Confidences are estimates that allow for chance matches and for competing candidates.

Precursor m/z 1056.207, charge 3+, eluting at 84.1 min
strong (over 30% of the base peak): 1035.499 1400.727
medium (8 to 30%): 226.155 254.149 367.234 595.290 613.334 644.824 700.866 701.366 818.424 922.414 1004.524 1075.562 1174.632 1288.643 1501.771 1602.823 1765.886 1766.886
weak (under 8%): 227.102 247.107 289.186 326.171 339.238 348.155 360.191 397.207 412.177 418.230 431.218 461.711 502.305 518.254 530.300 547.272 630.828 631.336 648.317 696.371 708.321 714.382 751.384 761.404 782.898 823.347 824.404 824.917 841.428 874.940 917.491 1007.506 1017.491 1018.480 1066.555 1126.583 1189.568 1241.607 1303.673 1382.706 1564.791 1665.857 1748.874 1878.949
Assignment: HGHVNYDVIPGVIYTTPEVASVGLTEEAAK (99%)
Mods: none
Calculated mass: 3165.5982 Da
Bond coverage: 22 of 29
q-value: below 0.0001
Protein's organism: Paracoccus denitrificans
Residues the ladder does not order: H1-V4, N5-Y6, P10-G11, A28-K30
Annotation: [(227.10, "int. PE"), (254.15, "int. PGV"), (289.19, "y_3"), (326.17, "int. PEV"), (367.23, "int. VIPG"), (397.21, "int. PEVA"), (412.18, "b_7^2+"), (418.23, "y_4"), (431.22, "b_4"), (461.71, "b_8^2+"), (518.25, "b_9^2+"), (530.30, "int. PGVIY"), (547.27, "y_5"), (595.29, "b_11^2+"), (644.82, "b_12^2+"), (648.32, "y_6"), (700.87, "y_14^2+"), (701.37, "b_13^2+"), (708.32, "b_6"), (751.38, "y_15^2+"), (761.40, "y_7"), (782.90, "b_14^2+"), (818.42, "y_8"), (823.35, "b_7"), (874.94, "b_16-H2O^2+"), (917.49, "y_9"), (922.41, "b_8"), (1004.52, "y_10"), (1007.51, "a_9"), (1017.49, "b_9-H2O"), (1018.48, "b_9-NH3"), (1035.50, "b_9"), (1066.56, "y_21^2+"), (1075.56, "y_11"), (1174.63, "y_12"), (1189.57, "b_11"), (1288.64, "b_12"), (1303.67, "y_13"), (1382.71, "y_14-H2O"), (1400.73, "y_14"), (1501.77, "y_15"), (1564.79, "b_14"), (1602.82, "y_16"), (1748.87, "b_16-H2O"), (1765.89, "y_17"), (1766.89, "b_16")]

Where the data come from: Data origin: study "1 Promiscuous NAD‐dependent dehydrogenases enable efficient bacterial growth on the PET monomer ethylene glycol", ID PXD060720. Species of origin: Paracoccus denitrificans SD1. The sample: material: cells. enzyme=trypsin. Acquisition: HCD on Orbitrap Exploris 480.